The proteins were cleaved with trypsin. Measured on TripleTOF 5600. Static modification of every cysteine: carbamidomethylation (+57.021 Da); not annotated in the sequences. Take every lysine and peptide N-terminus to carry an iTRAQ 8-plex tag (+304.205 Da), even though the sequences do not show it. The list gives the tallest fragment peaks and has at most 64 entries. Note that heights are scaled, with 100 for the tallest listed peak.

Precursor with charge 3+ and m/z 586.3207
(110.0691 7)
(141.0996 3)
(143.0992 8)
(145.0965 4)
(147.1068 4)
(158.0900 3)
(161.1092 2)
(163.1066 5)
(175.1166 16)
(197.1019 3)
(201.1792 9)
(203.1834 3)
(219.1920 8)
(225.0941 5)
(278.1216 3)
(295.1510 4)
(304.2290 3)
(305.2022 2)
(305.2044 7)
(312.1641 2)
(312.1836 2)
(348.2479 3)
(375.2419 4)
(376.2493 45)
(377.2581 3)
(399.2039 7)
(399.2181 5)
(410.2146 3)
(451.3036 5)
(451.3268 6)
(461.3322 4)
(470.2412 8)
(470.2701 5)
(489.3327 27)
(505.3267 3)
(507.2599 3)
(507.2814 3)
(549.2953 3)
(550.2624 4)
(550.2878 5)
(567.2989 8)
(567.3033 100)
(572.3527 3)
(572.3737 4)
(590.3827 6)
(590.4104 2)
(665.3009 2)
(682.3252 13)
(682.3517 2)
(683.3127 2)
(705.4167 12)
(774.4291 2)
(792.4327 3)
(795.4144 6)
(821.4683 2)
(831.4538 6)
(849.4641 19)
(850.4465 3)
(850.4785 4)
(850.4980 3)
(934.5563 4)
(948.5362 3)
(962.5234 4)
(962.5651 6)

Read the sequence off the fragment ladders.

The 3+ precursor ion, m/z 586.3207, has neutral mass 1755.940 Da.

Take water plus a proton (19.018) as the start and read the y series from the C-terminus:
y1 175.1166: +156.0988 = R
y2 312.1836: +137.0670 = H
y3 399.2039: +87.0203 = S
y4 470.2412: +71.0373 = A
y5 567.2989: +97.0577 = P
y6 682.3252: +115.0263 = D
y7 795.4144: +113.0892 = L/I
End of the y ladder to MH+: 961.53 = unidentified residues

The b series is read from the N-terminus and starts from a proton (1.007):
b1 376.2493: +375.2420 = A with the terminal +304.21
b2 489.3327: +113.0834 = L/I
b3 590.3827: +101.0500 = T
b4 705.4167: +115.0340 = a mass that would fit D
b5 792.4327: +87.0160 = S
b6 849.4641: +57.0314 = G
b7 962.5651: +113.1010 = L/I

What the steps support is ALT<115.0340>SGLLDPASHR; they leave the rest open. Mass does not tell L from I, so L stands for either.

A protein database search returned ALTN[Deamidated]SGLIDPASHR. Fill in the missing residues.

N[Deamidated] accounts for the 115.0340 gap (calc. 115.027).
Peptide mass: 1755.942 Da (calculated).

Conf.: 0.98
Matched peaks: 110.0691 = H immonium | 158.0900 = y1-NH3 | 175.1166 = y1 | 295.1510 = y2-NH3 | 312.1836 = y2 | 348.2479 = a1 | 376.2493 = b1 | 399.2039 = y3 | 461.3322 = a2 | 470.2412 = y4 | 489.3327 = b2 | 549.2953 = y5-H2O | 550.2624 = y5-NH3 | 567.2989 = y5 | 572.3737 = b3-H2O | 590.3827 = b3 | 665.3009 = y6-NH3 | 682.3252 = y6 | 682.3517 = y13-H2O++ | 705.4167 = b4 | 774.4291 = b5-H2O | 792.4327 = b5 | 795.4144 = y7 | 821.4683 = a6 | 831.4538 = b6-H2O | 849.4641 = b6 | 934.5563 = a7 | 962.5651 = b7